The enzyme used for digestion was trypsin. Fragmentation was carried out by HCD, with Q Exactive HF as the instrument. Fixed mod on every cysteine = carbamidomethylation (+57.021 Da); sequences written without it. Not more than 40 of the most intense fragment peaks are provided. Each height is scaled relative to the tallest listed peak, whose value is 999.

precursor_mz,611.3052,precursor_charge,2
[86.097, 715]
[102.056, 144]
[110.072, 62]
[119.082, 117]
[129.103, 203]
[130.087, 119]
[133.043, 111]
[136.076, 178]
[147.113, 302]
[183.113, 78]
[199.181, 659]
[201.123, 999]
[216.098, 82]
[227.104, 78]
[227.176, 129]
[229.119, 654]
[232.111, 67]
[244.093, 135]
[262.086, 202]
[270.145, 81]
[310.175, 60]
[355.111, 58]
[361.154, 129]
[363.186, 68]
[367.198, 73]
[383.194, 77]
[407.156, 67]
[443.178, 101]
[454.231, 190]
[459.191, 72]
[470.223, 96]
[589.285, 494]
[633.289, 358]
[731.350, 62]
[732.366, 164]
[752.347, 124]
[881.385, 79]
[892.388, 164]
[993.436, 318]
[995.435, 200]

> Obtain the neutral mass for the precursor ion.
With 1.00728 as the proton mass, (m/z − 1.00728) × 2 = 1220.596 Da.

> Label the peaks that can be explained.
86.097: immonium L/I
102.056: immonium E
129.103: y1-H2O
130.087: y1-NH3
136.076: immonium Y
147.113: y1
199.181: a2
227.176: b2
363.186: y3
407.156: NEY internal
443.178: PETD internal
589.285: y5
752.347: y6
881.385: y7
995.435: y8

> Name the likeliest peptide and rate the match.
- LINEYPETDK - 99%

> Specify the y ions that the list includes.
y1, y3, y5, y6, y7 and y8.

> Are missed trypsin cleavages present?
None.

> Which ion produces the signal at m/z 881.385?
The peak at m/z 881.385 is the ion y7, which here means the last 7 residues (EYPETDK), charge 1+.